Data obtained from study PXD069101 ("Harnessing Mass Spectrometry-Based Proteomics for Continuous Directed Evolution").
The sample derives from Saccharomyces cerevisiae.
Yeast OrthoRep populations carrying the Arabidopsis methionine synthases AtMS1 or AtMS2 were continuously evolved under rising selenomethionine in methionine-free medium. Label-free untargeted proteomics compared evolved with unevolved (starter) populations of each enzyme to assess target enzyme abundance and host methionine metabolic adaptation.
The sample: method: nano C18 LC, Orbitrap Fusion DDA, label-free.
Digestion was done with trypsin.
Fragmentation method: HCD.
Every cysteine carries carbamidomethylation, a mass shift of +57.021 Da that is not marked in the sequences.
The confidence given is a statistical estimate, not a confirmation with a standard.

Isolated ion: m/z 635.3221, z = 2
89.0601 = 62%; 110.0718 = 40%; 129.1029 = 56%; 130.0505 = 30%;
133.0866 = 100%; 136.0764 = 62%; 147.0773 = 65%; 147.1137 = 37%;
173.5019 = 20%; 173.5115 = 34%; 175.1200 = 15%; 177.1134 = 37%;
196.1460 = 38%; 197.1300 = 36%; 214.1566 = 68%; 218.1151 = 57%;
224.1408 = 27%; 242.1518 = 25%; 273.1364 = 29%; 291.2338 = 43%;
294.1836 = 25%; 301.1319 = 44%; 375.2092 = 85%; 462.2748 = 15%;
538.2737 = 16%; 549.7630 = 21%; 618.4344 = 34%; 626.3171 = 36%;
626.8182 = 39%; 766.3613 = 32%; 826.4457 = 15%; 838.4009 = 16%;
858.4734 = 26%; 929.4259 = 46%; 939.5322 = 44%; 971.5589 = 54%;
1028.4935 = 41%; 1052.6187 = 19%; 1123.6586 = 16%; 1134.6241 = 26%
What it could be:
1. QIVYNNYPMK 0.99
Modifications: none | Calculated mass: 1268.6223 Da | Intensity explained: 37% | Backbone bonds with an ion: 6 of 9 | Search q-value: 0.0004 | Protein match: Glycerol-3-phosphate dehydrogenase [NAD(+)] 1 (GPD1, Q00055) | Neutral mass: 1268.630 Da
Fragment ions:
89.0601 = 62% [n/a]; 110.0718 = 40% [n/a]; 129.1029 = 56% [y1-H2O]; 130.0505 = 30% [n/a];
133.0866 = 100% [n/a]; 136.0764 = 62% [imm Y]; 147.0773 = 65% [n/a]; 147.1137 = 37% [y1];
173.5019 = 20% [n/a]; 173.5115 = 34% [n/a]; 175.1200 = 15% [n/a]; 177.1134 = 37% [n/a];
196.1460 = 38% [n/a]; 197.1300 = 36% [n/a]; 214.1566 = 68% [a2]; 218.1151 = 57% [n/a];
224.1408 = 27% [b2-H2O]; 242.1518 = 25% [b2]; 273.1364 = 29% [n/a]; 291.2338 = 43% [n/a];
294.1836 = 25% [n/a]; 301.1319 = 44% [n/a]; 375.2092 = 85% [y3]; 462.2748 = 15% [n/a];
538.2737 = 16% [y4]; 549.7630 = 21% [n/a]; 618.4344 = 34% [n/a]; 626.3171 = 36% [p-H2O++];
626.8182 = 39% [p-H2O++ 13C]; 766.3613 = 32% [y6]; 826.4457 = 15% [n/a]; 838.4009 = 16% [n/a];
858.4734 = 26% [n/a]; 929.4259 = 46% [y7]; 939.5322 = 44% [n/a]; 971.5589 = 54% [n/a];
1028.4935 = 41% [y8]; 1052.6187 = 19% [n/a]; 1123.6586 = 16% [n/a]; 1134.6241 = 26% [n/a]